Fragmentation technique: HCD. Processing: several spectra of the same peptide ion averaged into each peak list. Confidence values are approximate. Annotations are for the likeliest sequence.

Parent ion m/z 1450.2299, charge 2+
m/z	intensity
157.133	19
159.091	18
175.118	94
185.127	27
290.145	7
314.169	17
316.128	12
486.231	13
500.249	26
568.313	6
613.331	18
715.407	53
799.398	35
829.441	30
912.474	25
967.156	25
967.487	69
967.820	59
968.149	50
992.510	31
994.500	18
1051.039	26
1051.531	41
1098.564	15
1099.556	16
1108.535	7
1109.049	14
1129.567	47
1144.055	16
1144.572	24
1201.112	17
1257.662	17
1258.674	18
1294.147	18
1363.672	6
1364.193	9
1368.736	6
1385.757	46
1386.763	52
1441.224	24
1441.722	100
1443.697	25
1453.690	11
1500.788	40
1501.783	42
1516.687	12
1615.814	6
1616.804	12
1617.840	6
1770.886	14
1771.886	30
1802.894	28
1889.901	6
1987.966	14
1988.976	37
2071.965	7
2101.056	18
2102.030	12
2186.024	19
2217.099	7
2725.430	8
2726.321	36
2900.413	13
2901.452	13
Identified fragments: 175.118 = y1 +R; 290.145 = y2 +D; 715.407 = y6; 829.441 = y7 +N; 992.510 = y8 +Y; 1129.567 = y9 +H; 1257.662 = y10 +K; 1385.757 = y11 +K; 1500.788 = y12 +D; 1615.814 = y13 +D; 1987.966 = y15 +WW; 994.500 = y15^2+; 2101.056 = y16 +I; 1051.039 = y16^2+; 1108.535 = y17^2+ +D; 1144.055 = y18^2+ +A; 185.127 = b2 +AL; 314.169 = b3 +E; 500.249 = b4 +W; 613.331 = b5 +L; 799.398 = b7 +AD; 912.474 = b8 +I; 1098.564 = b9 +W; 1770.886 = b14; 1368.736 = y11-17; 1889.901 = b15-18; 157.133 = a2; 1441.224 = parent-18^2+; 1441.722 = parent-17^2+; 316.128 = internal EW; 486.231 = internal WLAD; 159.091 = Imm-W; 1051.531 = y16^2+ iso1; 1099.556 = b9 iso1; 1109.049 = y17^2+ iso1; 1144.572 = y18^2+ iso1; 1258.674 = y10 iso1; 1386.763 = y11 iso1; 1501.783 = y12 iso1; 1771.886 = b14 iso1; 2102.030 = y16 iso1
Call: ALEWLADIWWDDKKHYNPSLKDR
Confidence in the match: secure, 99%
Mods: none
Calculated monoisotopic mass: 2898.4453 Da
Cleavages seen: 18 of 22
Stretches of unproven order: A1-L2, P18-K21